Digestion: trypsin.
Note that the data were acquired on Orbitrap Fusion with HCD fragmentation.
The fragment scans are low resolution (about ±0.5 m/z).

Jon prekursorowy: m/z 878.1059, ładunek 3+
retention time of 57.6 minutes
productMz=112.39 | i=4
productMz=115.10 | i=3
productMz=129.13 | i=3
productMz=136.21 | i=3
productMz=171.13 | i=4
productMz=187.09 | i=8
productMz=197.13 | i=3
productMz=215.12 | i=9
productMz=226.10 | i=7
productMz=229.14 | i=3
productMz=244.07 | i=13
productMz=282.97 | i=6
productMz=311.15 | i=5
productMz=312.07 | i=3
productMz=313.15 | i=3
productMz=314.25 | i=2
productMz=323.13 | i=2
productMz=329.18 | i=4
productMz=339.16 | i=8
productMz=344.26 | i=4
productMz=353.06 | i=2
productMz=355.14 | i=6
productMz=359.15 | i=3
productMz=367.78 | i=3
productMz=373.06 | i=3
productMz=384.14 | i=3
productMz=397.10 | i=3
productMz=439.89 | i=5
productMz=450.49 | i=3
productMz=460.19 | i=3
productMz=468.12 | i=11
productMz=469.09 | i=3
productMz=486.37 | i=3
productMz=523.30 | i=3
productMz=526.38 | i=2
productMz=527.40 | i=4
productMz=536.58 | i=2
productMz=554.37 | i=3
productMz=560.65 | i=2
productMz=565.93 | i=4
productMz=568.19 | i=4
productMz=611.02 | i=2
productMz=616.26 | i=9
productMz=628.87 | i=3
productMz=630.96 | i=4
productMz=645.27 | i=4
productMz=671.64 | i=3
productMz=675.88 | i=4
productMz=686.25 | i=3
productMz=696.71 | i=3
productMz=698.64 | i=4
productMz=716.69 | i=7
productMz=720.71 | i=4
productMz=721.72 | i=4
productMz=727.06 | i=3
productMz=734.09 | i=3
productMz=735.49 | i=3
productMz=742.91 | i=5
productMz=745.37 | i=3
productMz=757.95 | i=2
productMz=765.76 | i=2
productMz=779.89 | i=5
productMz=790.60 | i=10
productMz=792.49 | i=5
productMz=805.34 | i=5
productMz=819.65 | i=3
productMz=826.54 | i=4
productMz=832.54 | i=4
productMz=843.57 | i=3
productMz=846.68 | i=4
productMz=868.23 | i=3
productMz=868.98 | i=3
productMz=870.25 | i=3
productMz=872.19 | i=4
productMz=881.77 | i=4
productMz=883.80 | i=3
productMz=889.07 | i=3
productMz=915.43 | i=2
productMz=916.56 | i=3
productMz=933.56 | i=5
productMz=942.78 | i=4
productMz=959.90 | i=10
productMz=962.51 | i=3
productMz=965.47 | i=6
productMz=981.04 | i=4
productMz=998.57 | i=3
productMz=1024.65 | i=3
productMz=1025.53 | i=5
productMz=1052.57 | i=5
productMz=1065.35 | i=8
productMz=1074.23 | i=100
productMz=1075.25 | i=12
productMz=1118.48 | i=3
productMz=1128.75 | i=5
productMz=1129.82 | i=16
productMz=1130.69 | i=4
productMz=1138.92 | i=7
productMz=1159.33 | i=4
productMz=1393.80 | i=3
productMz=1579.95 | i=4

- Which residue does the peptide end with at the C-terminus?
  The residue is arginine (R).

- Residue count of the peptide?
  Peptide length = 25 residues.

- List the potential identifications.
  * AATIEPGQTIAGEHQGEYYGTVLAR: 98%

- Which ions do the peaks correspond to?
  359.15: y3; 616.26: y6; 1393.80: y12; 790.60: y14 2+; 1074.23: y20 2+; 244.07: b3; 486.37: b5; 1129.82: y21-H2O 2+; 339.16: b4-H2O; 468.12: b5-H2O; 115.10: a2; 136.21: immonium Y; 469.09: b5-H2O isotope

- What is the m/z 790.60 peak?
  The ion y14 2+ gives the peak at m/z 790.60; it corresponds to the last 14 residues (GEHQGEYYGTVLAR), charge 2+.